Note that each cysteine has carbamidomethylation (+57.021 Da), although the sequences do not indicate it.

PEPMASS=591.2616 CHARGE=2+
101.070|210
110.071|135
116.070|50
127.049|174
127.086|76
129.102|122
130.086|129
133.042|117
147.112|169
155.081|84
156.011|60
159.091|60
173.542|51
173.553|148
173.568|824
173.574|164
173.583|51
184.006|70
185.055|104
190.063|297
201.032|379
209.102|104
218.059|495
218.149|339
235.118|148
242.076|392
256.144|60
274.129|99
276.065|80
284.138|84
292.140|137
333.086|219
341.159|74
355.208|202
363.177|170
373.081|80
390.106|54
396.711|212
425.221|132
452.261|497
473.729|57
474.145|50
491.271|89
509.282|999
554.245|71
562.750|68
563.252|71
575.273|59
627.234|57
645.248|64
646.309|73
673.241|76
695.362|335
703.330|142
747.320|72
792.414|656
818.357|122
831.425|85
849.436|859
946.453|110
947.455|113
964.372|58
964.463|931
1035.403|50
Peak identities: 147.112 [y1 +K], 218.149 [y2 +A], 355.208 [y3 +H], 452.261 [y4 +P], 509.282 [y5 +G], 695.362 [y6 +W], 792.414 [y7 +P], 396.711 [y7++], 849.436 [y8 +G], 425.221 [y8++], 964.463 [y9 +D], 562.750 [y10++ +C], 218.059 [b2 +GC], 333.086 [b3 +D], 390.106 [b4 +G], 673.241 [b6 +PW], 964.372 [b9 +GPH], 1035.403 [b10 +A], 129.102 [y1-H2O], 130.086 [y1-NH3], 946.453 [y9-H2O], 473.729 [y9-H2O++], 190.063 [a2], 645.248 [a6], 127.086 [internal GP-CO], 155.081 [internal GP], 209.102 [internal HA], 235.118 [internal PH], 256.144 [internal PW-CO], 276.065 [internal CD], 284.138 [internal PW], 292.140 [internal GPH], 341.159 [internal GPW], 363.177 [internal GPHA], 575.273 [internal PWGPH], 646.309 [internal PWGPHA], 110.071 [imm. H], 133.042 [imm. C(cam)], 159.091 [imm. W], 563.252 [y10++ 13C], 947.455 [y9-H2O 13C]
Top candidate: GCDGPWGPHAK
Chance of being right: 99%
Theoretical neutral mass: 1180.5084 Da
Mass error: +0.2 ppm
Explained intensity: 71%
Stretches of unproven order: none

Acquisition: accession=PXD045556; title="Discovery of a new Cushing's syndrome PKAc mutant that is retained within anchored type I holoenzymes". The study's record names Escherichia coli and Homo sapiens. Sample conditions: material: purified recombinant PKA catalytic subunit; genotype: PKAc W196G; method: nano-LC C18, Orbitrap Fusion, HCD DDA.